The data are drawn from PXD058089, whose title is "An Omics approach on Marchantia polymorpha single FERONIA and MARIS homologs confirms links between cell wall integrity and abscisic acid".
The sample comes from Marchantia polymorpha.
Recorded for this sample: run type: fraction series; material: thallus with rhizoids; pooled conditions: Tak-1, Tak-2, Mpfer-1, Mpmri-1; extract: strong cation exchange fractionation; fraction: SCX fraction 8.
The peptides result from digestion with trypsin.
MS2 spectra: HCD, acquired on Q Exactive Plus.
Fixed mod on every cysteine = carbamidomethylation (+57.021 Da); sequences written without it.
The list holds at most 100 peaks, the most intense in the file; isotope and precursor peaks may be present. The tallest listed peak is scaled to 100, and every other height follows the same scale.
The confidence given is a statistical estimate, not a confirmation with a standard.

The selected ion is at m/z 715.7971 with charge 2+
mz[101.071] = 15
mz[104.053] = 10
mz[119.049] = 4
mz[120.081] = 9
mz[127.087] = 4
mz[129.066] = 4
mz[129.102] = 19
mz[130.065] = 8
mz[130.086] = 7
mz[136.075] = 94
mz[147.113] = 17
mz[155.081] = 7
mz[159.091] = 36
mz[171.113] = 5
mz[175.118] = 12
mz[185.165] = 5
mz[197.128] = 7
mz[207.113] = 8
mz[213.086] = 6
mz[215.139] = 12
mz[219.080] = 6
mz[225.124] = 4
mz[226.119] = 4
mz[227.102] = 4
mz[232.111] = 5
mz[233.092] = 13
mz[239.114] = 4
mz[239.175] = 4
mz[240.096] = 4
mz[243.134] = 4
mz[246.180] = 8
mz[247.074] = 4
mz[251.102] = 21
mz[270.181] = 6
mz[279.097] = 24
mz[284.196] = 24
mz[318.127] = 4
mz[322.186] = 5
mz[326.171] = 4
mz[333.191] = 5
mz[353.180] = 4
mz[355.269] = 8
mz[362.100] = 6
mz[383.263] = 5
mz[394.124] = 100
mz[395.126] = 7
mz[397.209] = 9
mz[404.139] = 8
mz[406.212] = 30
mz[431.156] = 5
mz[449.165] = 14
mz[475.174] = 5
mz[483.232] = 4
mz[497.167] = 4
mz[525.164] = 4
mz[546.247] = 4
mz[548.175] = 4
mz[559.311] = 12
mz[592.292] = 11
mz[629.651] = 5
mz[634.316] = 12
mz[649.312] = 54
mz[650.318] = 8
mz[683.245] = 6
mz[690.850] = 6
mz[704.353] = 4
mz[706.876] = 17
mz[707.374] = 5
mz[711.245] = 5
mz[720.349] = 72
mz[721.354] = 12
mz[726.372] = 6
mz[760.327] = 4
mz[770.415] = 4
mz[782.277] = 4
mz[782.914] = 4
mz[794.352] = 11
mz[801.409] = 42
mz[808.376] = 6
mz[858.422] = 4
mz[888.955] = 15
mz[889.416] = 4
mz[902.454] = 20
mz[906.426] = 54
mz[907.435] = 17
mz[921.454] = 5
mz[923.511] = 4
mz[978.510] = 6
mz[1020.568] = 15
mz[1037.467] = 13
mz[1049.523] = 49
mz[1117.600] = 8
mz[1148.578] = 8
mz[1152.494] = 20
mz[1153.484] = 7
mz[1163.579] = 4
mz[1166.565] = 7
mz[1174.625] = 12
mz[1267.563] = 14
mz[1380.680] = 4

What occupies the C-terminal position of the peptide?
K, lysine.

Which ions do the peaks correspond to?
ion	m/z
y1	147.113
y2	246.180
y3	406.212
y4	592.292
y5	649.312
y6	720.349
y7	906.426
y8	1037.467
y9	1152.494
b2	279.097
b3	394.124
b4	525.164
b5	711.245
b6	782.277
y1-18	129.102
y1-17	130.086
a2	251.102
a4	497.167
a5	683.245
int(AG-28)	101.071
int(AG)	129.066
int(DM-28)	219.080
int(DM)	247.074
int(MW)	318.127
int(DDM)	362.100
int(GWC)	404.139
int(AGWC)	475.174
imm. M	104.053
imm. Y	136.075
imm. W	159.091
b3 M+1	395.126
y5 M+1	650.318
y6 M+1	721.354
y7 M+1	907.435

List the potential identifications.
YDDMWAGWCVK
Certainty: 99%

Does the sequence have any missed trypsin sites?
Zero missed sites.